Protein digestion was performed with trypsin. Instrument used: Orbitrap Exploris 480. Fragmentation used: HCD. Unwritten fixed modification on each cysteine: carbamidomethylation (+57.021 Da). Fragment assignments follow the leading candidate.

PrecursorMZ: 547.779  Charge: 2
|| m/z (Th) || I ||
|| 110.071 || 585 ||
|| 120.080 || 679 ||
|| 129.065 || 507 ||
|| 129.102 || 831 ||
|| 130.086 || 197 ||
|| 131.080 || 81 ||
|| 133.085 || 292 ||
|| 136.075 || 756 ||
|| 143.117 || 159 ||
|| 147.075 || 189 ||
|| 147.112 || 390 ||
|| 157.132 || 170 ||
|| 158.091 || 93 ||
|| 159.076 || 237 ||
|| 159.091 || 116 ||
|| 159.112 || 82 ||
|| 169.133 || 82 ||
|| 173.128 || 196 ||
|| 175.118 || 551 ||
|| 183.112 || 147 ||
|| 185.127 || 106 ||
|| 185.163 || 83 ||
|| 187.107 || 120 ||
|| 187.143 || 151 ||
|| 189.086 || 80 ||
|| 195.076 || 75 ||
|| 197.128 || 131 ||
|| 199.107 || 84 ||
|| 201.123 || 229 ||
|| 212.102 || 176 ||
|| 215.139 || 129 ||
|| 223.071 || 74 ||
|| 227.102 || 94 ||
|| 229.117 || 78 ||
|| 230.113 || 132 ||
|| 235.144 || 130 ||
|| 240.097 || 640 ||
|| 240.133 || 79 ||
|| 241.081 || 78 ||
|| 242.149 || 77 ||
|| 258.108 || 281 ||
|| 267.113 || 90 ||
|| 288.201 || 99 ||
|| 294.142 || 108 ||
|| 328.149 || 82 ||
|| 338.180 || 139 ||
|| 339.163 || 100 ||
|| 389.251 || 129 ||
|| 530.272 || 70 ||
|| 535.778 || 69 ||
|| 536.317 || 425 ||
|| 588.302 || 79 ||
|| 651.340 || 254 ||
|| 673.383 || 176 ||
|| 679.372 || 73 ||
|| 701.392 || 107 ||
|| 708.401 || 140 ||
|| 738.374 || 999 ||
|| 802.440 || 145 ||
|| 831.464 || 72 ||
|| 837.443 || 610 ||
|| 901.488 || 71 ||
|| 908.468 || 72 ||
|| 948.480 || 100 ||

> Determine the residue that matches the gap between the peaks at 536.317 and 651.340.
The step is 115.023; aspartate (D) has residue mass 115.027 and matches it.

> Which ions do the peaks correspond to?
{"175.12": "y1 +R", "288.20": "y2 +L", "389.25": "y3 +T", "536.32": "y4 +F", "651.34": "y5 +D", "738.37": "y6 +S", "837.44": "y7 +V", "258.11": "b2 +EQ", "158.09": "y1-NH3", "948.48": "y8-NH3", "240.10": "b2-H2O", "241.08": "b2-NH3", "339.16": "b3-H2O", "230.11": "a2", "120.08": "immonium F"}

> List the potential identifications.
EQVSDFTLR
Assignment confidence: firm
Next best: none

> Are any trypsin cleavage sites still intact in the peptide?
No, none.

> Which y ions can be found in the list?
y1, y2, y3, y4, y5, y6 and y7.

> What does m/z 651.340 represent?
Ion: y5. m/z: 651.340. Corresponds to the last 5 residues (DFTLR), charge 1+.

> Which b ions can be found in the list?
b2.